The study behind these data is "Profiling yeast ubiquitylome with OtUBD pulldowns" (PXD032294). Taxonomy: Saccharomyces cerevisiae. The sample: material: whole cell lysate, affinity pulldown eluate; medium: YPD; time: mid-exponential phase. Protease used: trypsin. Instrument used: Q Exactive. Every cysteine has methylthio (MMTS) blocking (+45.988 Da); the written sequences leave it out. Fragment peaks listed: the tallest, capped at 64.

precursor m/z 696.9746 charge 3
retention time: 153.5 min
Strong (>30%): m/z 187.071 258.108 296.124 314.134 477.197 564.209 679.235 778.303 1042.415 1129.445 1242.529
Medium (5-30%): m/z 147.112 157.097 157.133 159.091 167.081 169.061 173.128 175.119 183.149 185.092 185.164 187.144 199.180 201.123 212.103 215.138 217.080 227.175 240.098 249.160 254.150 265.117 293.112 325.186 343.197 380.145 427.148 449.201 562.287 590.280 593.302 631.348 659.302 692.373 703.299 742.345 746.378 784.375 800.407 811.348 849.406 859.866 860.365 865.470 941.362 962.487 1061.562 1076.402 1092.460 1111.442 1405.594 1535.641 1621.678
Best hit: EGALPSEYLSTYVDHCMK
Confidence: firm
Modifications: only the fixed ones; Theoretical neutral mass: 2087.9002 Da; Mass error: +0.8 ppm; Bond coverage: 14 of 17; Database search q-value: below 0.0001; Observed mass: 2087.902 Da; Stretches of unproven order: E1-G2, S6-E7, C16-M17
Peaks accounted for: y1 at 147.112 | int(PS-CO) at 157.097 | int(PS-H2O) at 167.081 | b2-H2O at 169.061 | int(LS-CO) at 173.128 | int(PS) at 185.092 | b2 at 187.071 | int(LS) at 201.123 | int(SE) at 217.080 | b3-H2O at 240.098 | b3 at 258.108 | int(TY) at 265.117 | int(EY) at 293.112 | int(PSE-H2O) at 296.124 | int(PSE) at 314.134 | int(SEY) at 380.145 | y3 at 427.148 | int(PSEY) at 477.197 | y4 at 564.209 | int(PSEYL) at 590.280 | y5 at 679.235 | y11²⁺ at 703.299 | y6 at 778.303 | y14²⁺ at 859.866 | y14²⁺ 13C at 860.365 | y7 at 941.362 | y8 at 1042.415 | y9-H2O at 1111.442 | y9 at 1129.445 | y10 at 1242.529 | y11 at 1405.594 | y13 at 1621.678